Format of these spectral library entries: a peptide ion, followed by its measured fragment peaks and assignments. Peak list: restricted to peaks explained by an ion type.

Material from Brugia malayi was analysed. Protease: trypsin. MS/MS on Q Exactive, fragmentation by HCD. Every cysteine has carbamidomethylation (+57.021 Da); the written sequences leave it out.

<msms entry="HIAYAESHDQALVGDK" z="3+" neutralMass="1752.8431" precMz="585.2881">
<mass>110.071 129.102 130.086 136.075 147.112 207.112 223.154 225.097 235.106 244.092 251.149 253.092 262.138 304.175 306.143 315.128 319.159 418.227 428.211 485.249 535.264 576.752 602.347 612.270 685.324 752.353 808.897</mass>
<int>1.00 0.19 0.12 0.21 0.17 0.09 0.41 0.04 0.09 0.02 0.27 0.03 0.06 0.10 0.02 0.03 0.17 0.03 0.02 0.02 0.10 0.04 0.03 0.07 0.03 0.20 0.06</int>
<ion>"H immonium" "y1-H2O" "y1-NH3" "Y immonium" "y1" "internal AY-CO" "a2" "internal SH" "internal AY" "internal DQ" "b2" "internal HD" "y2" "b3-H2O" "internal AYA" "internal DQA" "y3" "y4" "internal DQAL" "b4" "y10(2+)" "b10(2+)" "y6" "b11(2+)" "b6" "y14(2+)" "y15(2+)"</ion>
</msms>
Chance of being right: 99%